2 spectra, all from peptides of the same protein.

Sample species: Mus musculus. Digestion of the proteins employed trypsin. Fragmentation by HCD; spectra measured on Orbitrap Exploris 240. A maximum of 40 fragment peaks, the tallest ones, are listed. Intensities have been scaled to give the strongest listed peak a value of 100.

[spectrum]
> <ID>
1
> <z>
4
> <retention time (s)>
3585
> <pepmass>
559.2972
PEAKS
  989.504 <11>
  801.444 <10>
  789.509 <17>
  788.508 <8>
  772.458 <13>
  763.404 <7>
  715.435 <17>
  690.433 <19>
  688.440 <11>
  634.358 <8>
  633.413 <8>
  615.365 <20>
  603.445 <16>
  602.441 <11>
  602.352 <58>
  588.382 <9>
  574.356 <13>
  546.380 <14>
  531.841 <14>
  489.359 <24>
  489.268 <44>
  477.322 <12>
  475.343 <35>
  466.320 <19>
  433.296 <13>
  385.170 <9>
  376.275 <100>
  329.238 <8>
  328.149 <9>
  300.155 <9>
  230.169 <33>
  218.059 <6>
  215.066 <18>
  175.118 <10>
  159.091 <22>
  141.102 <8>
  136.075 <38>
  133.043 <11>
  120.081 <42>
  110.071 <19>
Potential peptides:
  (+229.16)-VC(+57.02)LIGC(+57.02)GFSTGYGSAVK(+229.16) (confidence 0.99)
Interpreted peaks:
imm. F	120.081
imm. C(cam)	133.043
imm. Y	136.075
internal-GC(+57.02)	218.059
intact tag	230.169
b1+	329.238
y1+	376.275
y2+	475.343
b2+	489.268
y3+	546.380
a3+	574.356
b3+	602.352
y4+	633.413
y5+	690.433
b4+	715.435
b5+	772.458
b7+	989.504

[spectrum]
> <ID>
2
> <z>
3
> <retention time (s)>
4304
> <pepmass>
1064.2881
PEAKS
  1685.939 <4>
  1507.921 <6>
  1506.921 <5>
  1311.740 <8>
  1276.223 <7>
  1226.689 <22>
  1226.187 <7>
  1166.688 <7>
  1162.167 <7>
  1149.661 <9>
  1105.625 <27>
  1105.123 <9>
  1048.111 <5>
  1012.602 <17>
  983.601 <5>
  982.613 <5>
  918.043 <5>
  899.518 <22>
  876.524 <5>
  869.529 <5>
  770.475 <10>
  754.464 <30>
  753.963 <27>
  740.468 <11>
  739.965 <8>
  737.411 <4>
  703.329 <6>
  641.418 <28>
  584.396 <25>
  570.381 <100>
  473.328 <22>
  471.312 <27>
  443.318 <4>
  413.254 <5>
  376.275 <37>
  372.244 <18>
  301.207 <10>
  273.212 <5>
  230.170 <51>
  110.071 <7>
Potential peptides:
  (+229.16)-AAVLWELHK(+229.16)PFTIEDIEVAPPK(+229.16) (confidence 0.99)
Interpreted peaks:
imm. H	110.071
intact tag	230.170
a1+	273.212
b1+	301.207
b2+	372.244
y1+	376.275
a3+	443.318
b3+	471.312
y2+	473.328
y3+	570.381
b4+	584.396
y4+	641.418
internal-PFTIED	703.329
b9++	753.963
b9++ 13C	754.464
b5+	770.475
y6+	869.529
b6+	899.518
y7+	982.613
b7+	1012.602
b15++	1105.123
b8+	1149.661
b17++	1226.187
y9+	1226.689
b9+	1506.921
b9+ 13C	1507.921

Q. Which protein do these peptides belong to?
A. Alcohol dehydrogenase 1 (Adh1, P00329).

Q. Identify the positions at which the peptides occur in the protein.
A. AAVLWELHKPFTIEDIEVAPPK (12-33), VCLIGCGFSTGYGSAVK (170-186).

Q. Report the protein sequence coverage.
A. 10% of the sequence (39 out of 375 residues).